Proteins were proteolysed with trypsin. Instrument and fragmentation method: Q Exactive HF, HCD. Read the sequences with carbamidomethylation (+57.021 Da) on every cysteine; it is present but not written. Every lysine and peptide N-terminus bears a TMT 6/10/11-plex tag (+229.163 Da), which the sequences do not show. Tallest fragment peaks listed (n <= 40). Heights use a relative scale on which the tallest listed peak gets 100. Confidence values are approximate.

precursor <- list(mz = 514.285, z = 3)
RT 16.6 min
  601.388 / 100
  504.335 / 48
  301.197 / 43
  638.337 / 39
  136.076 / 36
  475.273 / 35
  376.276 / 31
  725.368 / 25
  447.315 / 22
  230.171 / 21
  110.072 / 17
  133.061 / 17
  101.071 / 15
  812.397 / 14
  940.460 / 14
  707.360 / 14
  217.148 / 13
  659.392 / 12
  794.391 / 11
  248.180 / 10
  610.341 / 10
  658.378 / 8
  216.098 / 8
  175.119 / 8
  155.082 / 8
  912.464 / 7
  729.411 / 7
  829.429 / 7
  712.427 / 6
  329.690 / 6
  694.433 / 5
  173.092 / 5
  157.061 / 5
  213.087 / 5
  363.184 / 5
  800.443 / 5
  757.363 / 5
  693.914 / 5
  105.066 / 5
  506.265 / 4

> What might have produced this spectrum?
1) STGYSSQPGAK	very high, 99%

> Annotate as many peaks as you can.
{"601.388": "y4+", "504.335": "y3+", "301.197": "y4++", "638.337": "b4+", "136.076": "imm. Y", "475.273": "b3+", "376.276": "y1+", "725.368": "b5+", "447.315": "y2+", "230.171": "tag ion", "101.071": "imm. Q", "812.397": "b6+", "940.460": "b7+", "707.360": "b5-H2O+", "794.391": "b6-H2O+", "610.341": "a4+", "216.098": "int(SQ)", "155.082": "int(PG)", "912.464": "a7+", "712.427": "y5-NH3+"}

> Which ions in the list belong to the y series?
y1, y2, y3 and y4.

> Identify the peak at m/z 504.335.
The peak at m/z 504.335 comes from y3+, that is, the last 3 residues (GAK), charge 1+.

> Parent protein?
WASH complex subunit 5 (Washc5, A0A8I6AFP0), residues 192 to 202.

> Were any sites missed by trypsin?
None.